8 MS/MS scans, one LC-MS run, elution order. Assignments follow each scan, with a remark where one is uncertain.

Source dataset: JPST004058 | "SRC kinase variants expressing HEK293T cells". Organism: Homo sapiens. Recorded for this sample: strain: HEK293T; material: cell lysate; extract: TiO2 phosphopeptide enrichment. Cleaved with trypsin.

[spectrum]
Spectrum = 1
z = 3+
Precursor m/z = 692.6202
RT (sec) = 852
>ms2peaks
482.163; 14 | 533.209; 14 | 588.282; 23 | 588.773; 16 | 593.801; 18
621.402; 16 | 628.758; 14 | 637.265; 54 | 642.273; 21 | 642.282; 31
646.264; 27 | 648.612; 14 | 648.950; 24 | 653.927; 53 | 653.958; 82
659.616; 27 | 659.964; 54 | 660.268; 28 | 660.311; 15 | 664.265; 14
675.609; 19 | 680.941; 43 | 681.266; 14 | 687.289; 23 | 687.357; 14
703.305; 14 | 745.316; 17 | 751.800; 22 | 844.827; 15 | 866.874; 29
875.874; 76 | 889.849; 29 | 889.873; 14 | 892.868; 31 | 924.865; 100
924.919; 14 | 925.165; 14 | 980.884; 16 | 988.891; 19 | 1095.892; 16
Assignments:
y15^2 924.87
y15-H3PO4^2 875.87
precursor-H3PO4^3 659.96
y15-CH4SO^2 892.87
y11-H3PO4^2 646.26
y12^2 751.80
y16^2 988.89
b6 687.36
Matches:
- VQAM[Oxidation]QISS[Phospho]EKEEDDNEK (about even)
- VQAM[Oxidation]QIS[Phospho]SEKEEDDNEK (about even)

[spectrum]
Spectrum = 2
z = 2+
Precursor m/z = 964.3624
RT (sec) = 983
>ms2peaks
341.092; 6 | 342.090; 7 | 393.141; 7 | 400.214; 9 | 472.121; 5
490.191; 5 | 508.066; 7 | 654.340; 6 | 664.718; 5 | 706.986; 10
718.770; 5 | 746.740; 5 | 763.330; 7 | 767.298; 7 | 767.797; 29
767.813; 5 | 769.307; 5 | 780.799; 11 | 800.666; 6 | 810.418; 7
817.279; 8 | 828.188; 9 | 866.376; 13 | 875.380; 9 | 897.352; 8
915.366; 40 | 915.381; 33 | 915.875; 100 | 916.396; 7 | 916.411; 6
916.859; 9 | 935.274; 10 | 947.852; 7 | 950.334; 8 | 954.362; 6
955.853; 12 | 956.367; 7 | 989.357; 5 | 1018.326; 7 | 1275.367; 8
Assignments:
precursor-H3PO4^2 915.37
precursor-NH3^2 955.85
y6 654.34
b12^2 746.74
Matches:
- RTHS[Phospho]DAS[Phospho]DDEAFTTSK (less likely)
- RT[Phospho]HSDAS[Phospho]DDEAFTTSK (less likely)
- RTHS[Phospho]DASDDEAFTTS[Phospho]K (less likely)
- RTHSDAS[Phospho]DDEAFTTS[Phospho]K (less likely)

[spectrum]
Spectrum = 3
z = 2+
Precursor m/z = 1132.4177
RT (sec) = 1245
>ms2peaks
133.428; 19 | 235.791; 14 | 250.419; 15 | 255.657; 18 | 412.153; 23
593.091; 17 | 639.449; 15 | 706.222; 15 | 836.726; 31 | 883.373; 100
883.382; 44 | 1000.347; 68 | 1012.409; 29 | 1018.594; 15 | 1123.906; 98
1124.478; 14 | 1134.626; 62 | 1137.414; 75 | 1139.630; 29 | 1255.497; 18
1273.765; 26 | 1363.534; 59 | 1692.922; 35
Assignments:
b8 883.37
precursor-NH3^2 1123.91
y9 1137.41
b9 1012.41
Matches:
- GLGEHEMEEDEEDY[Phospho]ESSAK (about even)
- GLGEHEMEEDEEDYES[Phospho]SAK (less likely)

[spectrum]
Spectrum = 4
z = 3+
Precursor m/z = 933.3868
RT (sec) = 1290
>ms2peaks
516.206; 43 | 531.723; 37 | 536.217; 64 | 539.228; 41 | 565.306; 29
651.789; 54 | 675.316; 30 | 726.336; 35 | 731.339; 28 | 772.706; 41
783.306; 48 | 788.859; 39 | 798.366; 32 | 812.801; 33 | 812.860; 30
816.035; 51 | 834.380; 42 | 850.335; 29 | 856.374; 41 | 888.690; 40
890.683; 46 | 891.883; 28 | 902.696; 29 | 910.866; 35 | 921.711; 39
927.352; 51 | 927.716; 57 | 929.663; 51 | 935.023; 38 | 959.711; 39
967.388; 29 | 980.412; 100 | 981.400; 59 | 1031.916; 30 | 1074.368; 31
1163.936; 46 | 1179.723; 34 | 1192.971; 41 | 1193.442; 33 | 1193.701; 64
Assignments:
b8 980.41
precursor-NH3^3 927.72
y7 834.38
b12^2 726.34
b14^2 798.37
y17^2 967.39
Matches:
- HQEVQDQDPVFQGSDSS[Phospho]GYQSDHK (less likely)
- HQEVQDQDPVFQGSDS[Phospho]SGYQSDHK (less likely)
- HQEVQDQDPVFQGSDSSGY[Phospho]QSDHK (less likely)
- HQEVQDQDPVFQGS[Phospho]DSSGYQSDHK (less likely)

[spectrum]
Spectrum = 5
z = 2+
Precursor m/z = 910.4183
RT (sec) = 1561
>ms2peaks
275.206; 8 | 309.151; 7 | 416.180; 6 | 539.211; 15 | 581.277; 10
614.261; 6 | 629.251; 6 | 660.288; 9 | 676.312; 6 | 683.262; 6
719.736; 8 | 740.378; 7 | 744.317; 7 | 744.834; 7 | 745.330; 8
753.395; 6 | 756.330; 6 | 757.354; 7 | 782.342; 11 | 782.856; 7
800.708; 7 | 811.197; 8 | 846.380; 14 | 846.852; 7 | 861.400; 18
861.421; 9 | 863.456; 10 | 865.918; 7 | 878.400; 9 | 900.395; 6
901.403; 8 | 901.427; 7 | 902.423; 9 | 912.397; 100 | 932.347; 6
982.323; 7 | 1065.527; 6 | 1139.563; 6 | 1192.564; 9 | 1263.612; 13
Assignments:
b6-H2O 539.21
y14^2 846.38
y10 1263.61
precursor-H3PO4^2 861.42
y9 1192.56
y2 275.21
precursor-H2O^2 901.40
b9-NH3 982.32
Matches:
- AGPESDAQY[Phospho]QFTGIKK (more likely than not)
- AGPESDAQYQFT[Phospho]GIKK (less likely)

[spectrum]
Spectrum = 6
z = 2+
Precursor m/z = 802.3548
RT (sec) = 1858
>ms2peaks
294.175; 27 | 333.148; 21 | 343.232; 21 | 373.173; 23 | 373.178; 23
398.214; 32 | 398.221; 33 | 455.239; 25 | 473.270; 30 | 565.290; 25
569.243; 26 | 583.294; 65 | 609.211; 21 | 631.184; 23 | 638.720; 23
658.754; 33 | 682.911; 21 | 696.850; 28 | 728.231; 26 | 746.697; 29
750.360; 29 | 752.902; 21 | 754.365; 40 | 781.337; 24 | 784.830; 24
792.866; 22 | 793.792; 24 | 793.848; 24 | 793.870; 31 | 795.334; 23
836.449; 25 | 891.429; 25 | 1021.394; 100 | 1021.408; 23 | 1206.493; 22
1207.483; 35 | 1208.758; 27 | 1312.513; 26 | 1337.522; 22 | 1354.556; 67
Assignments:
b5 583.29
b3 398.22
b4 455.24
b5-H2O 565.29
precursor-NH3^2 793.85
y8 1021.41
y10 1206.49
Matches:
- HLFGQPNSAY[Phospho]DFK (more likely than not)
- HLFGQPNS[Phospho]AYDFK (less likely)

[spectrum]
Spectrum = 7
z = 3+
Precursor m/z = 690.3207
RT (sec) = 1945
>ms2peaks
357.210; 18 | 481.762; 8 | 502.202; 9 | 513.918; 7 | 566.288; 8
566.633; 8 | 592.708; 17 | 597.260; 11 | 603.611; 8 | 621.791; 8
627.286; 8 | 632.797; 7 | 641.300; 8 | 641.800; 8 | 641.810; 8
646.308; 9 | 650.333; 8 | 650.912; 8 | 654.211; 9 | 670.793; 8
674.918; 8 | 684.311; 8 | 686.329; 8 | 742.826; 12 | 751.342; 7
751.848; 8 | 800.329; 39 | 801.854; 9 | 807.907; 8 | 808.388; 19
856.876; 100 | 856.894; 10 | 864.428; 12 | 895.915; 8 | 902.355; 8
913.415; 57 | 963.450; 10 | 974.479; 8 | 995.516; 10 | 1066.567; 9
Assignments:
y16^2 856.88
y17^2 913.42
y15^2 800.33
b4 357.21
y17-H3PO4^2 864.43
y14^2 742.83
b11 1066.57
y9^2 502.20
y6-H3PO4 646.31
precursor-H2O^3 684.31
y15-H3PO4^2 iso1 751.85
y12-H3PO4^2 621.79
y12^2 670.79
y8 902.36
y15-H3PO4^2 751.34
Matches:
- GSVILDSGHLSTASS[Phospho]SDDLK (about even)
- GSVILDSGHLSTASSS[Phospho]DDLK (less likely)
- GSVILDSGHLSTAS[Phospho]SSDDLK (less likely)

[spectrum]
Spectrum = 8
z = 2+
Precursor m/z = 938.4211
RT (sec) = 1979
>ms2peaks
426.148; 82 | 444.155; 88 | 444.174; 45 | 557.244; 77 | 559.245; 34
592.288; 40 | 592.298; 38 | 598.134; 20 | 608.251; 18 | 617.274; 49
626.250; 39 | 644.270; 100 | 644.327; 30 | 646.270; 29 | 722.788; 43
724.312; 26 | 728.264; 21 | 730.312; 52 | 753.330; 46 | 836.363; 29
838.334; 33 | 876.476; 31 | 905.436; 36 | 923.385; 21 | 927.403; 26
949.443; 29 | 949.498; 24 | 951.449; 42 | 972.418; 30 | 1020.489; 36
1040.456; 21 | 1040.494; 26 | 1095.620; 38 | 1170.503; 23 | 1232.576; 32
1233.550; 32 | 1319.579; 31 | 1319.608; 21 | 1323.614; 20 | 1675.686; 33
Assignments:
b5 644.27
b3 444.16
b3-H2O 426.15
b4 557.24
b5-H2O 626.25
y5 592.30
y9 1020.49
y10-H2O^2 559.25
b7-H2O 838.33
y14 1675.69
y11 1232.58
y7 836.36
y8 949.44
b8 927.40
b9 1040.46
y12 1319.61
Matches:
- VTY[Phospho]LSPDAIEDTESQK (almost certain)